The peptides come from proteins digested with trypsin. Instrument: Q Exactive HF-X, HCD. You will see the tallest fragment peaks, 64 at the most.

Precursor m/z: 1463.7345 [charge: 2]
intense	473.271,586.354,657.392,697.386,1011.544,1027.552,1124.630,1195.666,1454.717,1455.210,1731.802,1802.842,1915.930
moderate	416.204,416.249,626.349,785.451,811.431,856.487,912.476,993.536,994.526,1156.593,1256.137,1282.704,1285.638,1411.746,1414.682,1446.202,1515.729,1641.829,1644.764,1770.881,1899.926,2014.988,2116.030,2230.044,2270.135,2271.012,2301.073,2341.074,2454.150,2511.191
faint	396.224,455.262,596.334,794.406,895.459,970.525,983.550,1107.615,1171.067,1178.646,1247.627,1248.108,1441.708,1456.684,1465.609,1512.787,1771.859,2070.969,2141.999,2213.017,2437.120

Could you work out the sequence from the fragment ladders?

The precursor at m/z 1463.7345 with charge 2+ has a neutral mass of 2925.454 Da.

y ladder from the C-terminus, baseline water + proton = 19.018:
y? 416.249: +397.231 = an unresolved gap
y? 473.271: +57.022 = G
y? 586.354: +113.083 = L/I
y? 657.392: +71.038 = A
y? 785.451: +128.059 = Q
y? 856.487: +71.036 = A
y? 970.525: +114.038 = N
y? 1027.552: +57.027 = G
y? 1156.593: +129.041 = E
y? 1285.638: +129.045 = E
y? 1414.682: +129.044 = E
y? 1515.729: +101.047 = T
y? 1644.764: +129.035 = E
y? 1731.802: +87.038 = S
y? 1802.842: +71.040 = A
y? 1915.930: +113.088 = L/I
y? 2014.988: +99.058 = V
y? 2116.030: +101.042 = T
Intact peptide (MH+) less the final y ion: 810.43 = an unresolved gap

b ions read from the N-terminal end; the starting point is a proton (1.007):
b? 626.349: +625.342 = an unresolved gap
b? 697.386: +71.037 = A
b? 811.431: +114.045 = N
b? 912.476: +101.045 = T
b? 1011.544: +99.068 = V
b? 1124.630: +113.086 = L/I
b? 1195.666: +71.036 = A
b? 1282.704: +87.038 = S
b? 1411.746: +129.042 = E
b? 1512.787: +101.041 = T
b? 1641.829: +129.042 = E
b? 1770.881: +129.052 = E
b? 1899.926: +129.045 = E

Reading, N- to C-terminus: {625.342}ANTVLASETEEEGNAQALG{397.231} (unresolved stretches are given as masses). Leu and Ile weigh the same, so both are written L.

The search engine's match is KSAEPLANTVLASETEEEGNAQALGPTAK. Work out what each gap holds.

KSAEPL accounts for the 625.342 gap (calc. 625.344).
PTAK accounts for the 397.231 gap (calc. 397.233).
Peptide mass: 2925.457 Da (calculated).

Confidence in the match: firm, 99%
Interpreted peaks:
ion	m/z
y4	416.25
y5	473.27
y6	586.35
y7	657.39
y8	785.45
y9	856.49
y10	970.53
y11	1027.55
y12	1156.59
y13	1285.64
y14	1414.68
y15	1515.73
y16	1644.76
y17	1731.80
y18	1802.84
y19	1915.93
y20	2014.99
y21	2116.03
b6	626.35
b7	697.39
b8	811.43
b9	912.48
b10	1011.54
b11	1124.63
b12	1195.67
b13	1282.70
b14	1411.75
b15	1512.79
b16	1641.83
b17	1770.88
b18	1899.93
b20	2070.97
b21	2142.00
b23²⁺	1171.07
b25	2511.19
y5-H2O	455.26
y25-NH3²⁺	1247.63
b8-NH3	794.41
b9-NH3	895.46
b10-H2O	993.54
b10-NH3	994.53
b11-NH3	1107.62
b12-NH3	1178.65
a10	983.55
precursor-H2O²⁺	1454.72
precursor-NH3²⁺	1455.21
int. PLAN	396.22